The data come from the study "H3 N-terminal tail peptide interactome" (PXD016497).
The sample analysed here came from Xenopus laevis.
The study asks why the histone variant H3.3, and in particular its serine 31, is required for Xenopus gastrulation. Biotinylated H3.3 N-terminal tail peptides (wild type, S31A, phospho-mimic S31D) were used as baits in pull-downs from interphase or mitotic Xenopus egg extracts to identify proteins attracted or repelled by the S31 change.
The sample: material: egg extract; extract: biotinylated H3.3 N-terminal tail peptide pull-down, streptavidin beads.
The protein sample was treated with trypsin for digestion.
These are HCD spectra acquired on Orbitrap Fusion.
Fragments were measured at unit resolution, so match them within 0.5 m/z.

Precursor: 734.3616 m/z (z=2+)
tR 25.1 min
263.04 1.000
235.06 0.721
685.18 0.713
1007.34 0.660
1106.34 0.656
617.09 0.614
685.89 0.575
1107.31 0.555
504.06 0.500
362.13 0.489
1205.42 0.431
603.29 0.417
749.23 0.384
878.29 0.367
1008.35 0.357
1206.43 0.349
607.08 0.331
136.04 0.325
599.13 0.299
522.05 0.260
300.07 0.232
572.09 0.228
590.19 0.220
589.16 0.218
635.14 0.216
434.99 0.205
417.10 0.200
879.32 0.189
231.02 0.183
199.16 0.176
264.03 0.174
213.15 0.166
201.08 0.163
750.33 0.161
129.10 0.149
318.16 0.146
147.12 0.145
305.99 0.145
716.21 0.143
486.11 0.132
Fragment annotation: immonium Y at 136.04; y1 at 147.12; a2 at 235.06; b2 at 263.04; b3 at 362.13; y8++ at 504.06; b5-H2O at 572.09; b5 at 590.19; y10++ at 603.29; y11++ at 685.18; y6 at 749.23; y6 isotope at 750.33; y7 at 878.29; y7 isotope at 879.32; y8 at 1007.34; y8 isotope at 1008.35; y9 at 1106.34; y9 isotope at 1107.31; y10 at 1205.42; y10 isotope at 1206.43
Peptide matches:
#1 VYVVEEGMEREK (99%)
PTMs: none
Monoisotopic mass: 1466.7075 Da
Error: +0.8 ppm
Explained intensity: 65%
Bonds covered: 7 of 11
Neutral mass: 1466.709 Da
Order not shown by the fragments: G7-E11